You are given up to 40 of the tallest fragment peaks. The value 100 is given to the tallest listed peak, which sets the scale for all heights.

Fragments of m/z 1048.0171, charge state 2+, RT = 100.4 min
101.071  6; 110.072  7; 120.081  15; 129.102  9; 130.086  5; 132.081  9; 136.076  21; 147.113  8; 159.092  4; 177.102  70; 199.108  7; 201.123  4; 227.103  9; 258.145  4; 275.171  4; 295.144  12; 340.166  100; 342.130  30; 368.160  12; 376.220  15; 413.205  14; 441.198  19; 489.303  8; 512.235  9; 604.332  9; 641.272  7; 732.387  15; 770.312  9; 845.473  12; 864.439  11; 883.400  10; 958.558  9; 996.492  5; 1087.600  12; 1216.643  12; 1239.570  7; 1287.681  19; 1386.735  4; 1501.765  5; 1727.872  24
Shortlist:
* (cam)-FYPEDVAEELIQDITQK: 65%
Measured neutral mass: 2094.020 Da
Matched peaks:
147.113: y1
275.171: y2
376.220: y3
489.303: y4
604.332: y5
732.387: y6
845.473: y7
958.558: y8
1087.600: y9
1216.643: y10
1287.681: y11
1501.765: y13
1727.872: y15
864.439: y15^2
368.160: b2
129.102: y1-H2O
130.086: y1-NH3
258.145: y2-NH3
177.102: a1
340.166: a2
199.108: internal-PE-CO
227.103: internal-PE
342.130: internal-PED
441.198: internal-PEDV
512.235: internal-PEDVA
101.071: imm(Q)
120.081: imm(F)
136.076: imm(Y)

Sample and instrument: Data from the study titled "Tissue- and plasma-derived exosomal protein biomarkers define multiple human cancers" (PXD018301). Species in the dataset: Homo sapiens and Mus musculus. Experimental condition: strain: 4T1 (breast cancer cell line); material: exosomes from cell culture supernatant; extract: sequential ultracentrifugation, tryptic digest. The digestion used trypsin. Fragmentation: HCD.